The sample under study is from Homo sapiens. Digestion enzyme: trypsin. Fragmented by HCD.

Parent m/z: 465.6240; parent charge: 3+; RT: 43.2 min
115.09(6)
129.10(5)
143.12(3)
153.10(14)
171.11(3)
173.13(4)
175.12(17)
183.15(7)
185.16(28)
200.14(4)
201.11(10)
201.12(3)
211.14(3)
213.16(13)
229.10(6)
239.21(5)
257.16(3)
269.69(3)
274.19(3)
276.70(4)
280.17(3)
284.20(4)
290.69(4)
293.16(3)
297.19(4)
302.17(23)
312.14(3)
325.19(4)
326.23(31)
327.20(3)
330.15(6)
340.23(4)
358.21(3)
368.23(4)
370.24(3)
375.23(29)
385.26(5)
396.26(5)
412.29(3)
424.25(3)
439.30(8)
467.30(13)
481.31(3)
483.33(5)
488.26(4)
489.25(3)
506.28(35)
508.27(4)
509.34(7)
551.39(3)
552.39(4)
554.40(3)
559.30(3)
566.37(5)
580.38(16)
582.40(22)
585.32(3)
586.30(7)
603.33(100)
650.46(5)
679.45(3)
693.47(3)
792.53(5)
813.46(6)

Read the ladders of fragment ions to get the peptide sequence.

The precursor, m/z 465.6240 with charge state 3+, has neutral mass 1393.850 Da.

y ions read from the C-terminal end; the starting point is water plus a proton (19.018):
y1 175.12: +156.10 = R
y2 274.19: +99.07 = V
y3 375.23: +101.04 = T
y4 506.28: +131.05 = M
y5 603.33: +97.05 = P
y7 813.46: +210.13 = a mass that would fit L/I + P
Whole peptide (MH+) minus the last y ion: 581.40 = an unread stretch

The b series is read from the N-terminus and starts from a proton (1.007):
b2 213.16: +212.15 = a mass that would fit L/I + V
b3 284.20: +71.04 = A
b4 412.29: +128.09 = K
b5 483.33: +71.04 = A
b6 582.40: +99.07 = V
b7 679.45: +97.05 = P
b8 792.53: +113.08 = L/I

Sequence with mass gaps: <gap 212.15>AKAVPLPMTVR. Read L as L or I.

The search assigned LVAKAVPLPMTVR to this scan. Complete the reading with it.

LV weighs 212.152, for the gap of 212.15.
Calculated mass 1393.848 Da; observed 1393.850 Da.

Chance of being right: 0.99
Peak labels: y1 (175.12) | y2 (274.19) | y3 (375.23) | y4 (506.28) | y5 (603.33) | y5++ (302.17) | y7 (813.46) | b2 (213.16) | b3 (284.20) | b4 (412.29) | b5 (483.33) | b6 (582.40) | b7 (679.45) | b7++ (340.23) | b8 (792.53) | y2-NH3 (257.16) | y3-NH3 (358.21) | y4-H2O (488.26) | y4-NH3 (489.25) | y5-H2O (585.32) | y5-NH3 (586.30) | y5-H2O++ (293.16) | a2 (185.16) | a6 (554.40) | VA-CO internal (143.12) | VA internal (171.11) | TV-CO internal (173.13) | PL-CO internal (183.15) | AK internal (200.14) | PM-CO internal (201.11) | TV internal (201.12) | PL internal (211.14) | PM internal (229.10) | PMT-H2O internal (312.14) | PMT internal (330.15) | VAKA internal (370.24) | KAVP internal (396.26)